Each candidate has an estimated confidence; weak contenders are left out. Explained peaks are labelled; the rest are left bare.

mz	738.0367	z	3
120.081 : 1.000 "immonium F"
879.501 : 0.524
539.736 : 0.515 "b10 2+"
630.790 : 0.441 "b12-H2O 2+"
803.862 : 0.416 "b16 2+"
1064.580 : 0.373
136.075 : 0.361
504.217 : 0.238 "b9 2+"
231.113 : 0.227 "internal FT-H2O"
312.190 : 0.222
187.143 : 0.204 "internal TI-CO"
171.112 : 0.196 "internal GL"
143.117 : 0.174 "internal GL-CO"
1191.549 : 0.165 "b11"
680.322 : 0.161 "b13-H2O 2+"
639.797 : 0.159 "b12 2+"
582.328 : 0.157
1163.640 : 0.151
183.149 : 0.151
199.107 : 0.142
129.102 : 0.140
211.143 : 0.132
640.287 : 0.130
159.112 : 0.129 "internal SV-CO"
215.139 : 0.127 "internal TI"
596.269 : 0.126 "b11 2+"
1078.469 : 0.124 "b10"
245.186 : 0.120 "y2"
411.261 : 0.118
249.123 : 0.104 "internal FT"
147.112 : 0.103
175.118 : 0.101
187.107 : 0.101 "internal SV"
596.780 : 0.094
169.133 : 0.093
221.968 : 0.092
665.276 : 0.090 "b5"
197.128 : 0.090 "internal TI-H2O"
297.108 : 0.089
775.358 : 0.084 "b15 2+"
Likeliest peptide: HENFHGGLDAISVGDGLFTIL
Reliability: very likely
Could also be: nothing close
Modified residues: none
Chemical formula: C100H150N26O31
Mass error: -3.5 ppm
Matched intensity: 61%
Bond coverage: 8 of 20
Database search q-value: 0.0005
Organism: Mus musculus
Specificity: one end was not made by the enzyme
Residues whose order the peaks leave open: H1-H5, G6-D9, V13-D15, L17-T19

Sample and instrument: The biological material was derived from Mus musculus. Experimental condition: material: male germ cells; fraction: fraction 5. Cleaved with trypsin. The instrument was Q Exactive HF, and the fragmentation method was HCD.